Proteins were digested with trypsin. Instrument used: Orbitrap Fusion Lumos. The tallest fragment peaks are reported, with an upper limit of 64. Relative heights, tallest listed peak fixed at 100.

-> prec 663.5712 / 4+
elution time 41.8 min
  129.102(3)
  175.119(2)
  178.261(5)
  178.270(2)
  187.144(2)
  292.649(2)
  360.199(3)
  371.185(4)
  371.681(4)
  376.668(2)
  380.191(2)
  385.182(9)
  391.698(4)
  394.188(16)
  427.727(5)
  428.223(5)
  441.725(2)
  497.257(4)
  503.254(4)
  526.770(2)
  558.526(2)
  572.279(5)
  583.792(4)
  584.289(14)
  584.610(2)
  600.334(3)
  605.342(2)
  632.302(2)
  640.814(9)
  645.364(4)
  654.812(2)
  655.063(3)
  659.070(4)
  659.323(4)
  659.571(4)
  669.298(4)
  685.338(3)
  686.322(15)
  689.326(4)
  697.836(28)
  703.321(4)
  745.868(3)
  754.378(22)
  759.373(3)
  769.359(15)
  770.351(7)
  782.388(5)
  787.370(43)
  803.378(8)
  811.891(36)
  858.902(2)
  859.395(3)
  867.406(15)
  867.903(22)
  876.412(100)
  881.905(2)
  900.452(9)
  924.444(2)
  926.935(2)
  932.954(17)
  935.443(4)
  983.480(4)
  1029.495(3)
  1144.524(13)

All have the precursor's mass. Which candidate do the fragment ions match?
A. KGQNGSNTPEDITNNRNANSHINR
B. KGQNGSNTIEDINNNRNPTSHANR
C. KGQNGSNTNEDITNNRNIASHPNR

B, i.e. KGQNGSNTIEDINNNRNPTSHANR.

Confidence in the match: 99%
Fragment ions: 876.412 y15++, 787.370 b8+, 811.891 y14++, 697.836 y12++, 867.903 y15-NH3++, 754.378 y13++, 932.954 y16++, 394.188 b8++, 867.406 y15-H2O++, 769.359 b8-H2O+, 686.322 b7+, 584.289 y5+, 1144.524 b11+, 640.814 y11++, 900.452 b9+, 385.182 b8-H2O++, 803.378 y14-NH3++, 782.388 y7+, 428.223 b4+, 572.279 b6+, 659.323 prec-H2O++++ iso1, 497.257 y4+, 503.254 y13+++, 659.571 prec-H2O++++ iso2, 983.480 y17++, 689.326 y12-NH3++, 659.070 prec-H2O++++, 391.698 y7++, 583.792 y10++, 935.443 b17++, 669.298 b7-NH3+, 759.373 a8+, 360.199 y3+, 685.338 y6+, 745.868 y13-NH3++, 1029.495 b10+, 175.119 y1+, 584.610 y15+++, 632.302 y11-NH3++, 526.770 y9++, 926.935 b17-NH3++, 292.649 y5++, 924.444 y16-NH3++, 441.725 b9-H2O++